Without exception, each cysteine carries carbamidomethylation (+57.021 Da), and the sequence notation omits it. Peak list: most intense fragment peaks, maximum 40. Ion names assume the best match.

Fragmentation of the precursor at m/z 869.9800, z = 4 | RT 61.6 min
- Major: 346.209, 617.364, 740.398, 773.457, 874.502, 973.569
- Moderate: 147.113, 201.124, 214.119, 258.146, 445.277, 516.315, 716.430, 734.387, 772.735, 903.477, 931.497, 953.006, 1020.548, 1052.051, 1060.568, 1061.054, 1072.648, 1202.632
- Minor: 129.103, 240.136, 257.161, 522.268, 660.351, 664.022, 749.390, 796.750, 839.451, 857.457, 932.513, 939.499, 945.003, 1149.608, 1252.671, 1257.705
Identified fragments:
147.113 y1
346.209 y3
445.277 y4
516.315 y5
617.364 y6
716.430 y7
773.457 y8
874.502 y9
973.569 y10
1072.648 y11
1257.705 y14
522.268 b5
749.390 b8
1020.548 b11
1061.054 b20^2+
1252.671 b25^2+
129.103 y1-18
257.161 y2-18
660.351 b7-18
931.497 b10-18
945.003 b18-17^2+
1052.051 b20-18^2+
258.146 a3
201.124 int(TV)
214.119 int(NV)
Candidate sequences:
1) EGVVHGVATVAEK[+43.0058]TKEQVTNVGGAVVTGVTAVAQK | 0.45
2) EGVVHGVATVAEKTK[+43.0058]EQVTNVGGAVVTGVTAVAQK | 0.45
Taxon: Homo sapiens; Observed mass: 3475.891 Da

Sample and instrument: The sample was sourced from Homo sapiens. Proteins were digested with trypsin. Fragmentation by HCD.